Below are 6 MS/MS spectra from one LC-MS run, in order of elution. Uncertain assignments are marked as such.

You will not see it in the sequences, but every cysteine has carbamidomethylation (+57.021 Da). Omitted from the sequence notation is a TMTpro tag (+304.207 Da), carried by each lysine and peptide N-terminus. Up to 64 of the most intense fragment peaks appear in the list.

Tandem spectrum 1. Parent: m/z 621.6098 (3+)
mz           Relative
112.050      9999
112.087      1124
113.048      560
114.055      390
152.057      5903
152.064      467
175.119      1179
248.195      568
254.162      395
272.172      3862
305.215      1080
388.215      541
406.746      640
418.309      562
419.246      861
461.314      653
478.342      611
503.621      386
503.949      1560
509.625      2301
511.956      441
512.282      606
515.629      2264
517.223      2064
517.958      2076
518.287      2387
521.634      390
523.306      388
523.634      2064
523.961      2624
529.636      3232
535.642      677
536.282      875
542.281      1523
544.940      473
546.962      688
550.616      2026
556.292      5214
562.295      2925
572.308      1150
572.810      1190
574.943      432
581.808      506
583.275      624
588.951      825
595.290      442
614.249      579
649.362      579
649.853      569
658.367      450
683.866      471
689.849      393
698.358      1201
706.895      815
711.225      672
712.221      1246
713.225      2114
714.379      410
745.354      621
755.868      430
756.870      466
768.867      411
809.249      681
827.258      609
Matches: none found
Neutral mass: 1861.808 Da

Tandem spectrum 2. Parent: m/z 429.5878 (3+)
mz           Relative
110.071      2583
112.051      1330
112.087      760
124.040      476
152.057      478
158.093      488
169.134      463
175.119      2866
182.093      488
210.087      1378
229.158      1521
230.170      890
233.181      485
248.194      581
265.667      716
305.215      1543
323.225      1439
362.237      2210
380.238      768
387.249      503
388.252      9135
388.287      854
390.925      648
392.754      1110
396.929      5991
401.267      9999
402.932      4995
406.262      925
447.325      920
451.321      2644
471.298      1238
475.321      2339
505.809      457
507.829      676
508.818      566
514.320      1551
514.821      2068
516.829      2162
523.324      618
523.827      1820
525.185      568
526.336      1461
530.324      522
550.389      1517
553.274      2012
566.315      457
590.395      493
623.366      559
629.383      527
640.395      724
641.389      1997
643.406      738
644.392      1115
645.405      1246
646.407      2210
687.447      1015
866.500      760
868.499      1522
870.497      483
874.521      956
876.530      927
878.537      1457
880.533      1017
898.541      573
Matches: no reliable match
Neutral mass: 1285.742 Da

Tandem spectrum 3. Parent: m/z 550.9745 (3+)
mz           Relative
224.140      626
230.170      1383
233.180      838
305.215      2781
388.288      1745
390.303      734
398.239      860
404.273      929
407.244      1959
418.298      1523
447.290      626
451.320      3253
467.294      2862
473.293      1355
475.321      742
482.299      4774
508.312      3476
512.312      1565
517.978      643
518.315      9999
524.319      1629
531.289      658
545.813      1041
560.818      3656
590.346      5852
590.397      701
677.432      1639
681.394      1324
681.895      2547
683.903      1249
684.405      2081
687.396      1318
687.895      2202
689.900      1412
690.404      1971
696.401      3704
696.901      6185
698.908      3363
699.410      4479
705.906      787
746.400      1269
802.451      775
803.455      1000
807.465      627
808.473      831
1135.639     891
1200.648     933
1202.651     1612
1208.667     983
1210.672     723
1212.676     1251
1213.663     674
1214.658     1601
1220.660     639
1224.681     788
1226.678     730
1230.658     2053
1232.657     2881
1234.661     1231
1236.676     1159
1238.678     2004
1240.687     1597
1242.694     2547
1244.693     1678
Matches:
- LGDSS[Phospho]LSRK (weak)
- LGDS[Phospho]SLSRK (very weak)
The peaks do not settle the modification site.
Neutral mass: 1649.902 Da
Annotated peaks, assuming the first: 518.32 prec-H3PO4+++; 590.35 b3; 482.30 y6-H3PO4++; 451.32 y1; 305.22 intact tag; 677.43 y3-NH3; 418.30 b1; 746.40 b5-H3PO4; 404.27 y4++; 1135.64 y8-H3PO4; 475.32 b2; 390.30 a1; 590.40 y2-NH3; 531.29 y6++

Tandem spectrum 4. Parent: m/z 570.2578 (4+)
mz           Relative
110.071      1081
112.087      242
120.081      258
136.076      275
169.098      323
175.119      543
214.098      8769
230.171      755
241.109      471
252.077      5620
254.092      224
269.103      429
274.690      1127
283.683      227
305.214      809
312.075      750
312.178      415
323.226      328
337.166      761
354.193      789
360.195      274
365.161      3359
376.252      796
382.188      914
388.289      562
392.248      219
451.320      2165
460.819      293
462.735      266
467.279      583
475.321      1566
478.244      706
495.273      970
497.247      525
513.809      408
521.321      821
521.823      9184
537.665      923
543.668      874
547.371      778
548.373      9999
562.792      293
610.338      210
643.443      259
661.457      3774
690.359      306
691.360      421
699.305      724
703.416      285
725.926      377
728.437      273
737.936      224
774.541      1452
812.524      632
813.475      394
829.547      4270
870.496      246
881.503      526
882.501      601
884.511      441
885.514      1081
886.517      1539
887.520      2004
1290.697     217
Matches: unassigned
Neutral mass: 2277.002 Da

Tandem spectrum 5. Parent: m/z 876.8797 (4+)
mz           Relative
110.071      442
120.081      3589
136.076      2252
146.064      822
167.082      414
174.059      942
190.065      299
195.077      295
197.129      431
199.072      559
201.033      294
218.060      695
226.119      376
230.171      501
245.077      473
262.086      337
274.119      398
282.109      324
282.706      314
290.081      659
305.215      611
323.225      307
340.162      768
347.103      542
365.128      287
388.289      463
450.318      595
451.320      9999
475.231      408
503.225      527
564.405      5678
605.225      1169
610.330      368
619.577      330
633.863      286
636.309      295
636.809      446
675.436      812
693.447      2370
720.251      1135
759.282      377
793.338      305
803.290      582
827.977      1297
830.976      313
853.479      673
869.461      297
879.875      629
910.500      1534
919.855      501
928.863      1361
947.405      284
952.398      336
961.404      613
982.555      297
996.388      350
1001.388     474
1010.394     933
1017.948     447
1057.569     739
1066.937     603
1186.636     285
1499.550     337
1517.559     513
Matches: no peptide assigned
Neutral mass: 3503.490 Da

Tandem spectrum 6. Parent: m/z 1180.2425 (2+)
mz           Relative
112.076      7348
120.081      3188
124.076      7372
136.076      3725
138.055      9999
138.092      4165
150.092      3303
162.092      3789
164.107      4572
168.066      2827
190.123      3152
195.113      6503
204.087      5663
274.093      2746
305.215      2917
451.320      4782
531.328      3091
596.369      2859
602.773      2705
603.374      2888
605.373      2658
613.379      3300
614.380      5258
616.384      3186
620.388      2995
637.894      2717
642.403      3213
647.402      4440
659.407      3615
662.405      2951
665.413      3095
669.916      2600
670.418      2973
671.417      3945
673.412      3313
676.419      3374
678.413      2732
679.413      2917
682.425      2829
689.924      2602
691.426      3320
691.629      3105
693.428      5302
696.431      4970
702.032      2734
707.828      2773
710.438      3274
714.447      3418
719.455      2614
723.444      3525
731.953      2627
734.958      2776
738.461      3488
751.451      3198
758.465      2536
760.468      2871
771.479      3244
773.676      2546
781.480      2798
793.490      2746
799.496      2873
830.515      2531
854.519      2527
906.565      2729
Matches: not identified
Neutral mass: 2358.470 Da

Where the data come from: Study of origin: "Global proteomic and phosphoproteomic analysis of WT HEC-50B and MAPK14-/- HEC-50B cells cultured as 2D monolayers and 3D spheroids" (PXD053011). This sample is of Homo sapiens origin. Experimental condition: strain: HEC-50B; material: cells; time: 12 days culture; extract: phosphopeptides (Fe-NTA enrichment); mixed conditions: wild type and MAPK14 knockout, 2D monolayer and 3D spheroid; fraction: 3. Enzyme used for proteolysis: trypsin. MS/MS on Orbitrap Exploris 480, fragmentation by HCD.